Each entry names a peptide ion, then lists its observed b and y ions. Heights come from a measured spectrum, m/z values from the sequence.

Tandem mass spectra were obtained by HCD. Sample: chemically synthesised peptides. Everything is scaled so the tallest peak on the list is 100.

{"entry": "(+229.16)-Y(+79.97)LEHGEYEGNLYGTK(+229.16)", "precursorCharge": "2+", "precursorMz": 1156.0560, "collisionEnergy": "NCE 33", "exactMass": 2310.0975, "MZ": [376.276, 473.200, 477.323, 534.345, 586.284, 697.408, 715.327, 751.314, 810.492, 852.385, 909.407, 924.535, 981.557, 1038.449, 1110.599, 1273.663, 1330.555, 1387.577, 1459.727, 1501.620, 1596.786, 1838.912], "I": [95.0, 53.0, 41.0, 100.0, 42.0, 70.0, 97.0, 13.0, 28.0, 70.0, 17.0, 17.0, 57.0, 45.0, 21.0, 33.0, 19.0, 21.0, 55.0, 16.0, 21.0, 13.0], "ann": ["y(1)+", "b(1)+", "y(2)+", "y(3)+", "b(2)+", "y(4)+", "b(3)+", "b(10)++", "y(5)+", "b(4)+", "b(5)+", "y(6)+", "y(7)+", "b(6)+", "y(8)+", "y(9)+", "b(8)+", "b(9)+", "y(11)+", "b(10)+", "y(12)+", "y(14)+"]}

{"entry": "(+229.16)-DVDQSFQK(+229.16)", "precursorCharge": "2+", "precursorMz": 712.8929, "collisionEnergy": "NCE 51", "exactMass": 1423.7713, "MZ": [345.197, 376.276, 444.266, 504.334, 559.292, 651.403, 687.351, 774.383], "I": [100.0, 14.0, 10.0, 4.0, 57.0, 3.0, 13.0, 3.0], "ann": ["b(1)+", "y(1)+", "b(2)+", "y(2)+", "b(3)+", "y(3)+", "b(4)+", "b(5)+"]}

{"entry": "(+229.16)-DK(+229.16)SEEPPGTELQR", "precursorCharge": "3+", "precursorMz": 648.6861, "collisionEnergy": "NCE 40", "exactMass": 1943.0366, "MZ": [175.119, 303.178, 345.197, 351.731, 395.247, 400.717, 416.262, 449.243, 459.768, 524.290, 545.304, 572.816, 621.343, 646.352, 649.853, 700.377, 702.455, 703.373, 764.898, 789.487, 800.426, 821.440, 885.470, 897.479, 918.530, 1026.521, 1047.572, 1155.564, 1242.596], "I": [57.0, 7.0, 33.0, 8.0, 12.0, 18.0, 30.0, 21.0, 65.0, 100.0, 7.0, 57.0, 3.0, 6.0, 18.0, 12.0, 2.0, 25.0, 18.0, 3.0, 63.0, 3.0, 7.0, 77.0, 9.0, 6.0, 15.0, 3.0, 5.0], "ann": ["y(1)+", "y(2)+", "b(1)+", "b(2)++", "b(3)++", "y(7)++", "y(3)+", "y(8)++", "b(4)++", "b(5)++", "y(4)+", "b(6)++", "b(7)++", "y(5)+", "b(8)++", "b(9)++", "b(2)+", "y(6)+", "b(10)++", "b(3)+", "y(7)+", "b(11)++", "b(12)++", "y(8)+", "b(4)+", "y(9)+", "b(5)+", "y(10)+", "y(11)+"]}

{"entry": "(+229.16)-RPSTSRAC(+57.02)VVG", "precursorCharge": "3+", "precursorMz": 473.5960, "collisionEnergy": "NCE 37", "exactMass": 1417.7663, "MZ": [175.108, 193.639, 242.166, 285.682, 379.722, 386.271, 457.772, 493.291, 573.306, 622.840, 661.345, 748.377, 758.436, 849.425, 936.457, 1033.510], "I": [57.7, 50.0, 3.8, 3.8, 11.5, 23.1, 11.5, 100.0, 42.3, 46.1, 15.4, 15.4, 7.7, 15.4, 7.7, 53.9], "ann": ["y(2)+", "b(1)++", "b(2)++", "b(3)++", "b(5)++", "b(1)+", "b(6)++", "b(7)++", "b(8)++", "b(9)++", "y(6)+", "y(7)+", "b(5)+", "y(8)+", "y(9)+", "y(10)+"]}

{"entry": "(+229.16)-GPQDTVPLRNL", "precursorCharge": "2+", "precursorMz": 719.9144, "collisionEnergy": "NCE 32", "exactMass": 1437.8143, "MZ": [246.145, 287.192, 384.244, 402.246, 464.267, 512.303, 515.330, 576.822, 597.346, 612.383, 627.330, 654.367, 728.378, 812.499, 827.446, 927.526, 1037.583, 1055.584, 1152.637], "I": [3.0, 20.0, 1.0, 4.0, 4.0, 6.0, 1.0, 5.0, 42.0, 23.0, 100.0, 19.0, 18.0, 74.0, 47.0, 5.0, 4.0, 2.0, 9.0], "ann": ["y(2)+", "b(1)+", "b(2)+", "y(3)+", "y(8)++", "b(3)+", "y(4)+", "y(10)++", "b(9)++", "y(5)+", "b(4)+", "b(10)++", "b(5)+", "y(7)+", "b(6)+", "y(8)+", "b(8)+", "y(9)+", "y(10)+"]}

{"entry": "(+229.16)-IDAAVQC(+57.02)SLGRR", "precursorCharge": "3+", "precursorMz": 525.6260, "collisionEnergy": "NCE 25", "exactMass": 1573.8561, "MZ": [175.119, 194.624, 251.166, 294.682, 343.254, 374.698, 388.242, 438.727, 458.281, 488.261, 501.326, 529.318, 559.298, 600.355, 616.812, 699.424, 700.880, 748.388, 827.482, 876.447, 987.513], "I": [43.0, 2.0, 6.0, 8.0, 7.0, 9.0, 11.0, 13.0, 42.0, 6.0, 7.0, 13.0, 100.0, 79.0, 17.0, 46.0, 66.0, 11.0, 18.0, 4.0, 3.0], "ann": ["y(1)+", "y(3)++", "y(4)++", "y(5)++", "b(1)+", "y(6)++", "y(3)+", "y(7)++", "b(2)+", "y(8)++", "y(4)+", "b(3)+", "y(10)++", "b(4)+", "y(11)++", "b(5)+", "b(11)++", "y(6)+", "b(6)+", "y(7)+", "b(7)+"]}

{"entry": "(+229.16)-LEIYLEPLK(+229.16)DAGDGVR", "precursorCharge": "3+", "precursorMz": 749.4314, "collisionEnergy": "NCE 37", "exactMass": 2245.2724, "MZ": [175.119, 274.187, 331.209, 343.254, 472.297, 503.257, 523.793, 574.294, 580.335, 585.381, 628.862, 689.321, 693.383, 748.444, 779.486, 831.457, 837.000, 861.528, 872.518, 887.999, 901.029, 952.520, 958.543, 987.053, 990.571, 1036.588, 1046.579, 1087.624, 1159.663, 1256.716, 1385.759, 1661.906], "I": [31.0, 2.0, 100.0, 26.0, 42.0, 2.0, 2.0, 51.0, 2.0, 35.0, 45.0, 6.0, 8.0, 38.0, 7.0, 10.0, 28.0, 22.0, 3.0, 9.0, 2.0, 9.0, 32.0, 8.0, 35.0, 10.0, 43.0, 2.0, 3.0, 16.0, 3.0, 3.0], "ann": ["y(1)+", "y(2)+", "y(3)+", "b(1)+", "b(2)+", "y(5)+", "y(8)++", "y(6)+", "y(9)++", "b(3)+", "y(10)++", "y(7)+", "y(11)++", "b(4)+", "b(9)++", "y(13)++", "b(10)++", "b(5)+", "b(11)++", "y(14)++", "b(12)++", "y(15)++", "b(13)++", "b(14)++", "b(6)+", "b(15)++", "y(8)+", "b(7)+", "y(9)+", "y(10)+", "y(11)+", "y(13)+"]}

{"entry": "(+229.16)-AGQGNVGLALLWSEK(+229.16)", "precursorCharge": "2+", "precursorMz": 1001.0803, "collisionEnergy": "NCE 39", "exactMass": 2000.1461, "MZ": [301.207, 358.229, 376.276, 486.287, 505.318, 543.309, 592.350, 657.352, 756.420, 778.430, 813.442, 891.514, 926.526, 997.563, 1004.598, 1075.635, 1110.647, 1188.719, 1223.731, 1245.740, 1344.809, 1409.810, 1458.852, 1496.842, 1515.873, 1625.885, 1643.932, 1700.953], "I": [44.7, 27.7, 100.0, 40.4, 42.6, 27.7, 83.0, 89.4, 51.1, 80.9, 63.8, 48.9, 59.6, 78.7, 27.7, 29.8, 57.5, 10.6, 46.8, 34.0, 10.6, 8.5, 2.1, 4.3, 8.5, 4.3, 2.1, 4.3], "ann": ["b(1)+", "b(2)+", "y(1)+", "b(3)+", "y(2)+", "b(4)+", "y(3)+", "b(5)+", "b(6)+", "y(4)+", "b(7)+", "y(5)+", "b(8)+", "b(9)+", "y(6)+", "y(7)+", "b(10)+", "y(8)+", "b(11)+", "y(9)+", "y(10)+", "b(12)+", "y(11)+", "b(13)+", "y(12)+", "b(14)+", "y(13)+", "y(14)+"]}

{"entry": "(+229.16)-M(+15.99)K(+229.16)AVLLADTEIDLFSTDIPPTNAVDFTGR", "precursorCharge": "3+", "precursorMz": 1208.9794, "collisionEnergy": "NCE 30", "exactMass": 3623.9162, "MZ": [175.119, 232.140, 333.188, 452.788, 480.257, 509.330, 539.270, 565.872, 587.796, 595.283, 601.391, 658.904, 694.352, 709.428, 773.949, 805.501, 830.491, 888.005, 904.569, 944.547, 980.480, 1017.653, 1018.081, 1061.597, 1077.532, 1130.737, 1169.634, 1174.585, 1201.774, 1226.177, 1287.669, 1316.801, 1402.696, 1503.744, 1546.891, 1590.776, 1659.976, 1737.844, 1775.002], "I": [1.0, 1.0, 2.0, 1.0, 9.0, 3.0, 2.0, 5.0, 46.0, 6.0, 4.0, 11.0, 3.0, 3.0, 21.0, 1.0, 13.0, 59.0, 3.0, 33.0, 2.0, 2.0, 12.0, 6.0, 8.0, 2.0, 29.0, 100.0, 2.0, 7.0, 11.0, 3.0, 7.0, 6.0, 2.0, 9.0, 2.0, 3.0, 1.0], "ann": ["y(1)+", "y(2)+", "y(3)+", "b(4)++", "y(4)+", "b(5)++", "y(10)++", "b(6)++", "y(11)++", "y(5)+", "b(7)++", "b(8)++", "y(6)+", "b(9)++", "b(10)++", "b(3)+", "b(11)++", "b(12)++", "b(4)+", "b(13)++", "y(9)+", "b(5)+", "b(14)++", "b(15)++", "y(10)+", "b(6)+", "b(17)++", "y(11)+", "b(7)+", "b(18)++", "y(12)+", "b(8)+", "y(13)+", "y(14)+", "b(10)+", "y(15)+", "b(11)+", "y(16)+", "b(12)+"]}

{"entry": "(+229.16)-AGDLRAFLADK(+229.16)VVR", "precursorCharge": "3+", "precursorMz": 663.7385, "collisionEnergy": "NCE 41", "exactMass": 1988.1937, "MZ": [120.081, 175.119, 274.187, 301.207, 358.229, 365.760, 371.724, 373.256, 407.243, 473.256, 480.777, 515.335, 537.319, 586.340, 624.387, 630.351, 702.438, 730.514, 758.980, 808.980, 845.004, 845.541, 858.514, 908.048, 1029.662, 1176.730, 1247.767, 1259.695], "I": [10.0, 46.0, 3.0, 8.0, 6.0, 15.0, 10.0, 2.0, 1.0, 100.0, 2.0, 2.0, 1.0, 3.0, 3.0, 22.0, 1.0, 23.0, 69.0, 3.0, 5.0, 2.0, 3.0, 12.0, 2.0, 3.0, 6.0, 4.0], "ann": ["immonium F", "y(1)+", "y(2)+", "b(1)+", "b(2)+", "y(4)++", "b(5)++", "y(3)+", "b(6)++", "b(3)+", "b(7)++", "y(7)++", "b(8)++", "b(4)+", "y(9)++", "b(10)++", "y(10)++", "y(4)+", "y(11)++", "b(11)++", "y(13)++", "y(5)+", "b(12)++", "b(13)++", "y(7)+", "y(8)+", "y(9)+", "b(10)+"]}